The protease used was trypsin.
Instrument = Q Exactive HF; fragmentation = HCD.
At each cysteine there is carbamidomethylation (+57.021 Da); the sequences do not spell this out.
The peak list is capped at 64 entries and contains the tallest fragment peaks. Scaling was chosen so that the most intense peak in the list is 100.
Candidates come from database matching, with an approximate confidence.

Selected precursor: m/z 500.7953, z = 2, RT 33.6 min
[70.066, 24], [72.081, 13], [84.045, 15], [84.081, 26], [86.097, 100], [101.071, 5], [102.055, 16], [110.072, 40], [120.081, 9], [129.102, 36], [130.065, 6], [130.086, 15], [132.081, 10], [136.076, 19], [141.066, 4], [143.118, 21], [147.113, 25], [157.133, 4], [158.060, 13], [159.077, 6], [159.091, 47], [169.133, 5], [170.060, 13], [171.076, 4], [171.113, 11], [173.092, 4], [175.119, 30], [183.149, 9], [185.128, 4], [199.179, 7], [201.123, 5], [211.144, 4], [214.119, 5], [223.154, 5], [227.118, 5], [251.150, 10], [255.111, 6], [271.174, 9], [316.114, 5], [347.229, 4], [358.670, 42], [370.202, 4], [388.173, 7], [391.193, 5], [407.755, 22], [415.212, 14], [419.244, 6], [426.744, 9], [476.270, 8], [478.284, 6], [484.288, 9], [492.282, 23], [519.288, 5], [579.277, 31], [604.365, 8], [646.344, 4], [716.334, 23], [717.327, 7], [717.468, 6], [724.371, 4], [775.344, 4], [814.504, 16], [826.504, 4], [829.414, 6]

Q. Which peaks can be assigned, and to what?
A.
86.097: imm L/I
159.091: imm W
129.102: y1-H2O+
84.081: imm K-NH3
147.113: y1+
70.066: imm P
492.282: precursor-NH3++
407.755: y7++
102.055: imm E
814.504: y7+
130.086: y1-NH3+
84.045: imm E-H2O
604.365: y5+
476.270: y4+
347.229: y3+
724.371: b6-NH3+

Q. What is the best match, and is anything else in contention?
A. WPIKESLK
Reliability: 99%

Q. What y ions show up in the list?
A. y1, y3, y4, y5 and y7.

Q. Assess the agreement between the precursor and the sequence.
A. The m/z should be 500.7949 in theory, so the error is +0.7 ppm.